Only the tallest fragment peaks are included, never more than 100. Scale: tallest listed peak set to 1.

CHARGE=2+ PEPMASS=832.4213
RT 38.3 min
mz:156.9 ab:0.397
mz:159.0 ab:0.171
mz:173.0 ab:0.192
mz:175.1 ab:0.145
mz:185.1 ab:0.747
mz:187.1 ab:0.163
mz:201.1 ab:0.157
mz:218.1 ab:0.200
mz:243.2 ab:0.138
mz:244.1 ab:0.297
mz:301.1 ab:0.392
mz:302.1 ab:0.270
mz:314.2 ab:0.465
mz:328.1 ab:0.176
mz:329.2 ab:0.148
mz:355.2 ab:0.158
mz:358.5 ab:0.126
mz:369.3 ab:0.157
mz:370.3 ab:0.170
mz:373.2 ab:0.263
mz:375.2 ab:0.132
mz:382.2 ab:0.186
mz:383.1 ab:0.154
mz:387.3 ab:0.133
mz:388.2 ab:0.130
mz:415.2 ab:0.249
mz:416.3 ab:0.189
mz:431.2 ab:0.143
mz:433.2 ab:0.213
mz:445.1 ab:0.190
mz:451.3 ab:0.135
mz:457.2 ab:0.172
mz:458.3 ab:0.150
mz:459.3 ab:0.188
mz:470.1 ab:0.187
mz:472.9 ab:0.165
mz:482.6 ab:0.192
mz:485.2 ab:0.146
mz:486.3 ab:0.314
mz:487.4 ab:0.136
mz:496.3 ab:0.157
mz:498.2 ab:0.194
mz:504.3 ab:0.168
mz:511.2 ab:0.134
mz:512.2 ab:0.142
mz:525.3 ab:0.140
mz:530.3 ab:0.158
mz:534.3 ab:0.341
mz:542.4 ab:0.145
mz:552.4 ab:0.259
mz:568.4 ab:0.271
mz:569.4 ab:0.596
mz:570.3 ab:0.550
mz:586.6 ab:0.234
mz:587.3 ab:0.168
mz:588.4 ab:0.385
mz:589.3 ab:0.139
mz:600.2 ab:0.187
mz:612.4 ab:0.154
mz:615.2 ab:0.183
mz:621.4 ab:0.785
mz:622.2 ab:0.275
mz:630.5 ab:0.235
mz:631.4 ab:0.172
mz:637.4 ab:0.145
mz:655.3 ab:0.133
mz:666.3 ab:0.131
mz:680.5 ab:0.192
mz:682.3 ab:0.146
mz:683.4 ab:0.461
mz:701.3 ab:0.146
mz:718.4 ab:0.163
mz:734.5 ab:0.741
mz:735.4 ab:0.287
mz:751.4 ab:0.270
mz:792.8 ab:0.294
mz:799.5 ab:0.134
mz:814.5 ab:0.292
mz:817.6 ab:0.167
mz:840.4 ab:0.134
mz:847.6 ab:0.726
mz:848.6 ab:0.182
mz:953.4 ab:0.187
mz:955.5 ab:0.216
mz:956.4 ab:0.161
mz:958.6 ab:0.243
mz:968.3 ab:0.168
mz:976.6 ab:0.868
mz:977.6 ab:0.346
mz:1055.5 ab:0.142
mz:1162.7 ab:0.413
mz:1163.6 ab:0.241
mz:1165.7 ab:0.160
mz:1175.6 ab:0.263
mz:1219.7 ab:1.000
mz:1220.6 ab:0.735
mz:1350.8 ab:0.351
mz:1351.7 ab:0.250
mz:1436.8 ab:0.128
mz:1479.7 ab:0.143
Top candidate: LAEMGWEILSTGGTAK
P(correct): 99%
Mods: none; Monoisotopic mass: 1662.8287 Da; Precursor mass error: -0.4 ppm; Explained intensity: 39%; Precursor neutral mass: 1662.828 Da
Interpreted peaks: 159.0: Imm-W; 185.1: b2; 218.1: y2; 314.2: b3; 433.2: y5; 534.3: y6; 621.4: y7; 622.2: y7 M+1; 734.5: y8; 735.4: y8 M+1; 799.5: b7-H2O; 847.6: y9; 848.6: y9 M+1; 958.6: y10-H2O; 976.6: y10; 977.6: y10 M+1; 1162.7: y11; 1163.6: y11 M+1; 1219.7: y12; 1220.6: y12 M+1; 1350.8: y13; 1351.7: y13 M+1; 1479.7: y14

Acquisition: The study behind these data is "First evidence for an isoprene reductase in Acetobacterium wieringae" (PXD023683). Conditions of this sample: organism: enrichment culture (Acetobacterium wieringae and Comamonas sp.); material: cells; medium: H2/bicarbonate minimal medium; treatment: no isoprene; time: 10 days. Proteins were cut into peptides with trypsin. Fragment spectra were generated by HCD and measured on Orbitrap Fusion Lumos. The fragment scans are low resolution (about ±0.5 m/z).